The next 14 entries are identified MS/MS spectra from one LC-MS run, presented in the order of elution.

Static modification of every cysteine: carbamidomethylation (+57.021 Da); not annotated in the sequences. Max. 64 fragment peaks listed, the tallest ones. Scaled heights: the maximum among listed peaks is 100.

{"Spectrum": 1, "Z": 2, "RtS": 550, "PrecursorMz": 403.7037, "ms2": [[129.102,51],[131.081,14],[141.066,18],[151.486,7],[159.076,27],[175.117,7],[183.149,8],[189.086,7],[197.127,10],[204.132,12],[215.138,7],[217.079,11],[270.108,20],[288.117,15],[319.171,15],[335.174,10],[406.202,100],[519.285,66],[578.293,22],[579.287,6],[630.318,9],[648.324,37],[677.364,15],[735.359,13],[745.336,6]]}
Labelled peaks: 175.12: y1 +R; 319.17: y3 +SG; 406.20: y4 +S; 519.29: y5 +I; 648.32: y6 +E; 735.36: y7 +S; 159.08: b2 +AS; 288.12: b3 +E; 630.32: y6-H2O; 141.07: b2-H2O; 270.11: b3-H2O; 131.08: a2; 189.09: int. SE-CO; 217.08: int. SE
Call: ASEISSGR 0.99
Matched intensity: 70%
Bonds covered: 6 of 7
Neutral mass: 805.393 Da

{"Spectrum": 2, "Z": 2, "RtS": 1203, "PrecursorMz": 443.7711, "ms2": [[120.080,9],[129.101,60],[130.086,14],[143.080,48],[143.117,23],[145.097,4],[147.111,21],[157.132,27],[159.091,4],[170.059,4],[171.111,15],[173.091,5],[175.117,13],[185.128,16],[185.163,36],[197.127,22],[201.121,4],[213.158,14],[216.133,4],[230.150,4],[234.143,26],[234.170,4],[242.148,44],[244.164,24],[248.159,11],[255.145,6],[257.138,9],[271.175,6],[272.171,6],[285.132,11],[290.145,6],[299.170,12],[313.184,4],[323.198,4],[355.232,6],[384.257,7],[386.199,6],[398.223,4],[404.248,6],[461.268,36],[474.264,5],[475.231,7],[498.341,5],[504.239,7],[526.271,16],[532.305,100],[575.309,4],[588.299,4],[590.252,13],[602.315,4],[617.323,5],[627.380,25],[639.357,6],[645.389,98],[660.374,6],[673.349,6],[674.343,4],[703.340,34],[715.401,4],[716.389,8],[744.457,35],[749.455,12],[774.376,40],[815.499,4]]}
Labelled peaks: 147.11: y1 +K; 234.14: y2 +S; 461.27: y4 +NI; 532.31: y5 +A; 645.39: y6 +L; 323.20: y6^2; 744.46: y7 +V; 815.50: y8 +A; 143.08: b2 +AA; 242.15: b3 +V; 355.23: b4 +L; 129.10: y1-H2O; 130.09: y1-NH3; 216.13: y2-H2O; 627.38: y6-H2O; 143.12: int. AV-CO; 157.13: int. LA-CO; 171.11: int. AV; 185.13: int. LA; 185.16: int. VL-CO; 201.12: int. IS; 213.16: int. VL; 299.17: int. LAN; 386.20: int. ANIS
Call: AAVLANISK 0.99
Matched intensity: 65%
Bonds covered: 7 of 8
Neutral mass: 885.528 Da

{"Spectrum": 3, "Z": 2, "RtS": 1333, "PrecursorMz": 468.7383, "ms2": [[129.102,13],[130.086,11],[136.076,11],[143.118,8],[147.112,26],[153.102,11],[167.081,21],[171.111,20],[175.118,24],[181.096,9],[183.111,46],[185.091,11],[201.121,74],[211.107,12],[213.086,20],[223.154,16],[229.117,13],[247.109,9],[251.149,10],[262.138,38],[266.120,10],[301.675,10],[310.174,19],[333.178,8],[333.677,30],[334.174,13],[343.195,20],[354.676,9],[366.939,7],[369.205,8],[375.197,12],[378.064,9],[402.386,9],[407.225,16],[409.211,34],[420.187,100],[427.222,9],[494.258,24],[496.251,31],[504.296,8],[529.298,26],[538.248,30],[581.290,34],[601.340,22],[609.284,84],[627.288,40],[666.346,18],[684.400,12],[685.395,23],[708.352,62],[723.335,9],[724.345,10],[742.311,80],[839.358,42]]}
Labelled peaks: 147.11: y1 +K; 262.14: y2 +D; 409.21: y3 +F; 538.25: y4 +E; 609.28: y5 +A; 708.35: y6 +V; 354.68: y6^2; 229.12: b2 +EV; 129.10: y1-H2O; 130.09: y1-NH3; 211.11: b2-H2O; 310.17: b3-H2O; 201.12: a2
Call: EVVAEFDK 0.99
Matched intensity: 33%
Bonds covered: 6 of 7
Neutral mass: 935.462 Da

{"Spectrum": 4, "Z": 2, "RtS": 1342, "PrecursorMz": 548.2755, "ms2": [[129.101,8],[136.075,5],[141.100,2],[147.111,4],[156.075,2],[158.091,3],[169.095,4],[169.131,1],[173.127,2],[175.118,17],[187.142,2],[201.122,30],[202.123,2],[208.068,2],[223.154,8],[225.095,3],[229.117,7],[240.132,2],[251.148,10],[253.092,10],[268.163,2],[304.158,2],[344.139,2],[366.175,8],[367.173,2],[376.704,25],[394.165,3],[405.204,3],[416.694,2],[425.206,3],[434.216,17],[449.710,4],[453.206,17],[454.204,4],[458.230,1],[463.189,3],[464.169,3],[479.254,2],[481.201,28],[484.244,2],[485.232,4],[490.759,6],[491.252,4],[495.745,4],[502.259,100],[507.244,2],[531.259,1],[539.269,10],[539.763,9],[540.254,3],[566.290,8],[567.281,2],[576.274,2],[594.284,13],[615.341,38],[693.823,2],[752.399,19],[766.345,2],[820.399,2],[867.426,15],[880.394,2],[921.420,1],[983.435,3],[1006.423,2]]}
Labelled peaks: 175.12: y1 +R; 304.16: y2 +E; 405.20: y3 +T; 502.26: y4 +P; 615.34: y5 +L; 752.40: y6 +H; 376.70: y6^2; 867.43: y7 +D; 434.22: y7^2; 490.76: y8^2 +L; 229.12: b2 +DL; 344.14: b3 +D; 481.20: b4 +H; 594.28: b5 +L; 921.42: b8 +PTE; 158.09: y1-NH3; 484.24: y4-H2O; 485.23: y4-NH3; 463.19: b4-H2O; 576.27: b5-H2O; 201.12: a2; 453.21: a4; 566.29: a5; 539.27: parent-H2O^2; 539.76: parent-NH3^2; 223.15: int. HL-CO; 225.10: int. DH-CO; 251.15: int. HL; 253.09: int. DH; 366.18: int. LDH; 202.12: a2+i
Call: DLDHLPTER 0.99
Matched intensity: 83%
Bonds covered: 8 of 8
Neutral mass: 1094.536 Da

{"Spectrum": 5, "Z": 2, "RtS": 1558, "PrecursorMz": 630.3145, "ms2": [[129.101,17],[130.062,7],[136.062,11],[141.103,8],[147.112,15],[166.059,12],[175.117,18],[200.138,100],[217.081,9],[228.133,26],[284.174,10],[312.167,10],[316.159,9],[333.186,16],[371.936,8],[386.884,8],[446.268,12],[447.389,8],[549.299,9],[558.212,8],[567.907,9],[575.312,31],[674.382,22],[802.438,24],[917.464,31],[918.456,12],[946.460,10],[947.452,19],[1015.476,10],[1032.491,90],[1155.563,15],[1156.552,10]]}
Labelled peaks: 175.12: y1 +R; 333.19: y3 +GT; 446.27: y4 +L; 575.31: y5 +E; 674.38: y6 +V; 802.44: y7 +Q; 917.46: y8 +D; 1032.49: y9 +D; 228.13: b2 +NL; 316.16: y3-NH3; 200.14: a2
Call: NLDDQVELGTR 0.99
Matched intensity: 63%
Bonds covered: 8 of 10
Neutral mass: 1258.614 Da

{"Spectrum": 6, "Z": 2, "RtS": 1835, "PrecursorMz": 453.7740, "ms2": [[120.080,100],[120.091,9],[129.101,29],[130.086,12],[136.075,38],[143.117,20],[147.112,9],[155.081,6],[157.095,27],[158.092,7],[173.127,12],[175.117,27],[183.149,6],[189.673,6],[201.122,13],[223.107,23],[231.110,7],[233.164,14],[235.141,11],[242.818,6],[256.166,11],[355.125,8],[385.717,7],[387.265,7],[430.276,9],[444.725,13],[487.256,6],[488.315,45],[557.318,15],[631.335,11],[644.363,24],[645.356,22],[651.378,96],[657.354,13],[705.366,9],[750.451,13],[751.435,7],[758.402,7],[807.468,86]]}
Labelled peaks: 175.12: y1 +R; 387.27: y3 +VL; 488.32: y4 +T; 651.38: y5 +Y; 750.45: y6 +V; 807.47: y7 +G; 157.10: b2 +VG; 256.17: b3 +V; 158.09: y1-NH3; 129.10: a2; 173.13: int. TV-CO; 201.12: int. TV; 136.08: immonium Y
Call: VGVYTVLR 0.99
Matched intensity: 52%
Bonds covered: 6 of 7
Neutral mass: 905.533 Da

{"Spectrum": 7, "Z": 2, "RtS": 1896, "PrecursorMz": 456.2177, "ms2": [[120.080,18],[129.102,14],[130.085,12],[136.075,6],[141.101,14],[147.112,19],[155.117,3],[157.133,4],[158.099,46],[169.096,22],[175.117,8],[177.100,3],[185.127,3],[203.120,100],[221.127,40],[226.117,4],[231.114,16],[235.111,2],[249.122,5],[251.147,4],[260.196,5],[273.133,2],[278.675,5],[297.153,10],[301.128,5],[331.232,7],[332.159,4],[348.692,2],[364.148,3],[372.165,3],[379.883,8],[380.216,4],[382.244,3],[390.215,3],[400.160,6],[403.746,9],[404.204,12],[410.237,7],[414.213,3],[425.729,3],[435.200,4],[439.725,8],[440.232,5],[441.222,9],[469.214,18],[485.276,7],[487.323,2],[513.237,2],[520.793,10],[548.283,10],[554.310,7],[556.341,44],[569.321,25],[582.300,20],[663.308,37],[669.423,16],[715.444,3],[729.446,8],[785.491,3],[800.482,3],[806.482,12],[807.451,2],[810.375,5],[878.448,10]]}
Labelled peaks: 175.12: y1 +R; 435.20: y3 +ME; 548.28: y4 +L; 663.31: y5 +D; 332.16: y5^2; 810.38: y6 +F; 249.12: b2 +TF; 364.15: b3 +D; 231.11: b2-H2O; 221.13: a2; 120.08: immonium F
Call: TFDLMER 0.95
Matched intensity: 21%
Bonds covered: 5 of 6
Neutral mass: 910.421 Da

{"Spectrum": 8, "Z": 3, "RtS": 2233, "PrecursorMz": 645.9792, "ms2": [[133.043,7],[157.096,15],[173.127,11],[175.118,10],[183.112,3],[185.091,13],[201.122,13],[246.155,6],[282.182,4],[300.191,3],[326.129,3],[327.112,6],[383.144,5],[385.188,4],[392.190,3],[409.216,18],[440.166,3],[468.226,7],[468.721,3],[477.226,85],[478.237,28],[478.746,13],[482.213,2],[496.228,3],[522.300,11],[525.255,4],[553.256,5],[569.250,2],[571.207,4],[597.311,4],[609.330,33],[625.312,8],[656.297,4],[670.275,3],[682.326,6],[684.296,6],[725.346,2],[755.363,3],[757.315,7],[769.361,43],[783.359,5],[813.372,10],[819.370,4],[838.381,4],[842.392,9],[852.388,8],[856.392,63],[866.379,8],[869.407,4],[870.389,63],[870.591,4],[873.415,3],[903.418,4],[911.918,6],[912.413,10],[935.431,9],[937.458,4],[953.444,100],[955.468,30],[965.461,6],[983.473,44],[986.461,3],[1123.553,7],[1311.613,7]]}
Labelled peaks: 175.12: y1 +R; 246.16: y2 +A; 409.22: y3 +Y; 522.30: y4 +I; 609.33: y5 +S; 769.36: y6 +C; 385.19: y6^2; 856.39: y7 +S; 953.44: y8 +P; 477.23: y8^2; 1123.55: y10 +GI; 1311.61: y12 +GM; 911.92: y17^2; 201.12: b2 +IS; 300.19: b3 +V; 625.31: b6 +MGH; 682.33: b7 +G; 813.37: b8 +M; 870.39: b9 +G; 983.47: b10 +I; 392.19: y3-NH3; 838.38: y7-H2O; 935.43: y8-H2O; 468.23: y8-H2O^2; 525.26: y9-NH3^2; 183.11: b2-H2O; 282.18: b3-H2O; 852.39: b9-H2O; 965.46: b10-H2O; 173.13: a2; 597.31: a6; 842.39: a9; 157.10: int. PS-CO; 185.09: int. PS; 383.14: int. MGHG; 133.04: immonium C(cam); 912.41: y17^2+i
Call: ISVMGHGMGIPSCSIYAR 0.99
Matched intensity: 80%
Bonds covered: 15 of 17
Neutral mass: 1934.916 Da

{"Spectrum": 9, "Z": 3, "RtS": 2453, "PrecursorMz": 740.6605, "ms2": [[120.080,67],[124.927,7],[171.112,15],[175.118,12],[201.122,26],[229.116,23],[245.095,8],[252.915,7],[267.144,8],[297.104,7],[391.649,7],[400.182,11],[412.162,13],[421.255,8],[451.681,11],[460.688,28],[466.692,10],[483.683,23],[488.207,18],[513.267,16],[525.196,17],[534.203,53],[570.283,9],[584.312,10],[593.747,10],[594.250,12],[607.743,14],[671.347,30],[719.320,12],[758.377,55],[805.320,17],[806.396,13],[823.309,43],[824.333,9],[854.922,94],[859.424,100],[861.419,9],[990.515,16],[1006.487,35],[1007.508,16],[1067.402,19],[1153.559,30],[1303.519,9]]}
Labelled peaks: 175.12: y1 +R; 421.26: y3 +VF; 584.31: y4 +Y; 671.35: y5 +S; 758.38: y6 +S; 859.42: y7 +T; 1006.49: y8 +F; 1153.56: y9 +F; 823.31: b8; 412.16: b8^2; 460.69: b9^2 +P; 1067.40: b10 +M[Oxidation]; 534.20: b10^2; 607.74: b11^2 +F; 451.68: b9-H2O^2; 525.20: b10-H2O^2; 171.11: a2; 719.32: parent-CH4SO^3; 245.10: int. PM[Oxidation]; 120.08: immonium F
Call: TPEGEHGDPM[Oxidation]FFTSSYVFR 0.99
Matched intensity: 60%
Bonds covered: 10 of 18
Neutral mass: 2218.960 Da

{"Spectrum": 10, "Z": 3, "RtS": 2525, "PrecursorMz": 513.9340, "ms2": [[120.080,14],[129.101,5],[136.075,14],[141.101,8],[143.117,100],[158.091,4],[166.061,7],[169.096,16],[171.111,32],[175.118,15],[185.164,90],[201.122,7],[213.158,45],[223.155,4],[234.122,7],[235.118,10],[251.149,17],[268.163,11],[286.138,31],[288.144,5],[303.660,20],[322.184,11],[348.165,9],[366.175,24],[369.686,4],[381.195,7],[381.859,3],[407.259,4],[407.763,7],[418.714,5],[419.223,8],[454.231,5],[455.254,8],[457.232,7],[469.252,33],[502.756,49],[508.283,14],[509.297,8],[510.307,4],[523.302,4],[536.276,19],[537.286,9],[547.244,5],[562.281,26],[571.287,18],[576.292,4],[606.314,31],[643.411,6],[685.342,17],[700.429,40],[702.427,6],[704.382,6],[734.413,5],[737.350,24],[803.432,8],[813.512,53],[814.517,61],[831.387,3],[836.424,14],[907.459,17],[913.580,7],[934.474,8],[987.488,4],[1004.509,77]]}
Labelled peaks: 175.12: y1 +R; 322.18: y2 +F; 469.25: y3 +F; 606.31: y4 +H; 303.66: y4^2; 737.35: y5 +M; 836.42: y6 +V; 418.71: y6^2; 907.46: y7 +A; 454.23: y7^2; 1004.51: y8 +P; 502.76: y8^2; 571.29: y9^2 +H; 685.34: y11^2 +DL; 457.23: y11^3; 171.11: b2 +GL; 286.14: b3 +D; 536.28: b5 +LH; 803.43: b8 +PAV; 934.47: b9 +M; 158.09: y1-NH3; 987.49: y8-NH3; 143.12: a2; 508.28: a5; 141.10: int. PA-CO; 169.10: int. PA; 223.16: int. LH-CO; 235.12: int. HP; 251.15: int. LH; 268.16: int. PAV; 366.18: int. DLH; 120.08: immonium F
Call: GLDLHPAVMHFFR 0.99
Matched intensity: 58%
Bonds covered: 11 of 12
Neutral mass: 1538.780 Da

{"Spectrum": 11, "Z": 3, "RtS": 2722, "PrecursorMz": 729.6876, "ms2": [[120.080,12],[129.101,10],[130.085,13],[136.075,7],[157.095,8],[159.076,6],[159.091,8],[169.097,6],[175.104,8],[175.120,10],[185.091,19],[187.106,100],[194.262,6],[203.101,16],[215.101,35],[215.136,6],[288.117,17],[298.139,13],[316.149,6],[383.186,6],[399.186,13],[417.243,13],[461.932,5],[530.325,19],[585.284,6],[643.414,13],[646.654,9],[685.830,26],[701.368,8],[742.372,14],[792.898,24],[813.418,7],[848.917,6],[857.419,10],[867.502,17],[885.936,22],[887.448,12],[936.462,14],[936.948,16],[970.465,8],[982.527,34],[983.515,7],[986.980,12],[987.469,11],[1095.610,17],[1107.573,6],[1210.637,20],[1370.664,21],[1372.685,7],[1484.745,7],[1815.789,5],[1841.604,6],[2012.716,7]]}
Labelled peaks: 175.12: y1 +R; 417.24: y3 +LE; 530.33: y4 +L; 643.41: y5 +I; 867.50: y7 +SH; 982.53: y8 +D; 1095.61: y9 +I; 1210.64: y10 +D; 1370.66: y11 +C; 685.83: y11^2; 742.37: y12^2 +L; 792.90: y13^2 +T; 857.42: y14^2 +E; 885.94: y15^2 +G; 936.46: y16^2 +T; 986.98: y17^2 +T; 215.10: b2 +DV; 316.15: b3 +T; 848.92: y14-NH3^2; 298.14: b3-H2O; 399.19: b4-H2O; 187.11: a2; 159.08: int. TG; 185.09: int. TT-H2O; 203.10: int. TT; 215.14: int. TL; 288.12: int. TGE
Call: DVTTGETLCDIDSHILLER 0.90
Matched intensity: 71%
Bonds covered: 15 of 18
Neutral mass: 2186.041 Da

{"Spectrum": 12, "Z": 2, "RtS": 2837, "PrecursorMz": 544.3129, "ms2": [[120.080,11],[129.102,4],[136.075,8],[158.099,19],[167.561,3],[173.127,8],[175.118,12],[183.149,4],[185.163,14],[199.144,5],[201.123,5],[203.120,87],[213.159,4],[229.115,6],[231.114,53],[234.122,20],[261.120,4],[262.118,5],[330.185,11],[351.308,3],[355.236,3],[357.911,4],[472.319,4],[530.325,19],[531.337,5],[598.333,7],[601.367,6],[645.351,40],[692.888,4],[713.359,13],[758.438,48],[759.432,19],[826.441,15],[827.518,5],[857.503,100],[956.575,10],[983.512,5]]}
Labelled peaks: 175.12: y1 +R; 530.33: y4 +ILE; 645.35: y5 +D; 758.44: y6 +L; 857.50: y7 +V; 956.58: y8 +V; 231.11: b2 +MV; 330.19: b3 +V; 203.12: a2; 185.16: int. VL-CO; 199.14: int. VV; 201.12: int. LD-CO; 213.16: int. VL; 229.12: int. LD
Call: MVVLDILER 0.99
Matched intensity: 70%
Bonds covered: 6 of 8
Neutral mass: 1086.611 Da

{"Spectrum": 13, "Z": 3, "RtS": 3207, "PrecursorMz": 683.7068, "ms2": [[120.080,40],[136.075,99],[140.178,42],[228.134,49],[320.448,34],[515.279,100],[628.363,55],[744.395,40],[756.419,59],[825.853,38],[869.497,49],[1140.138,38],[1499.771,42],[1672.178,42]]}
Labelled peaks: 515.28: y5; 628.36: y6 +L; 756.42: y7 +Q; 869.50: y8 +L; 228.13: b3 +IGG; 120.08: immonium F; 136.08: immonium Y
Call: IGGVPVFYSPYLQLPVGDK 0.90
Matched intensity: 62%
Bonds covered: 5 of 18
Neutral mass: 2048.099 Da

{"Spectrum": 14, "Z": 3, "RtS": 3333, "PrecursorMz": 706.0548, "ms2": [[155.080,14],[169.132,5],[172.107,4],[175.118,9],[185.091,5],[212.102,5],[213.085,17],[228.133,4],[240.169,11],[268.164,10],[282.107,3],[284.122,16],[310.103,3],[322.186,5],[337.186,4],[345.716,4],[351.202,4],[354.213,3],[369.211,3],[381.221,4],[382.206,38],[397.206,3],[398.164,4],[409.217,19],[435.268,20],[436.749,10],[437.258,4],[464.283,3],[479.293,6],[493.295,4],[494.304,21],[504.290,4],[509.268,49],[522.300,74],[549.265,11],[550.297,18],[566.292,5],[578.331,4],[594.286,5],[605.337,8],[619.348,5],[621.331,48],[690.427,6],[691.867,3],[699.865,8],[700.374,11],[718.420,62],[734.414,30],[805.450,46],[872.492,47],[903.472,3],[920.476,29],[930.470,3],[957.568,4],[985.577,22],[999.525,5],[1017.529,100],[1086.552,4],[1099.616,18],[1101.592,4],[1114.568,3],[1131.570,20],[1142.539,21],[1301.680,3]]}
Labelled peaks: 175.12: y1 +R; 322.19: y2 +F; 435.27: y3 +L; 550.30: y4 +D; 621.33: y5 +A; 734.41: y6 +L; 805.45: y7 +A; 920.48: y8 +D; 1017.53: y9 +P; 509.27: y9^2; 1131.57: y10 +N; 566.29: y10^2; 1301.68: y12 +GI; 699.87: y13^2 +P; 409.22: b4; 522.30: b5 +I; 619.35: b6 +P; 718.42: b7 +V; 872.49: b9 +PG; 436.75: b9^2; 985.58: b10 +I; 493.30: b10^2; 1099.62: b11 +N; 691.87: b14^2 +PDA; 999.53: y9-H2O; 504.29: b5-H2O; 381.22: a4; 494.30: a5; 690.43: a7; 700.37: parent-NH3^3; 155.08: int. PG; 185.09: int. PD-CO; 212.10: int. NP; 213.09: int. PD; 228.13: int. IN; 268.16: int. PGI; 284.12: int. PDA; 351.20: int. PVPG; 382.21: int. PGIN; 397.21: int. PDAL; 398.16: int. NPDA; 464.28: int. PVPGI; 594.29: int. PGINPD
Call: LGTHIPVPGINPDALADLFR 0.99
Matched intensity: 88%
Bonds covered: 16 of 19
Neutral mass: 2115.143 Da

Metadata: Cleavage enzyme: trypsin. MS2 spectra: HCD, acquired on Orbitrap Exploris 480.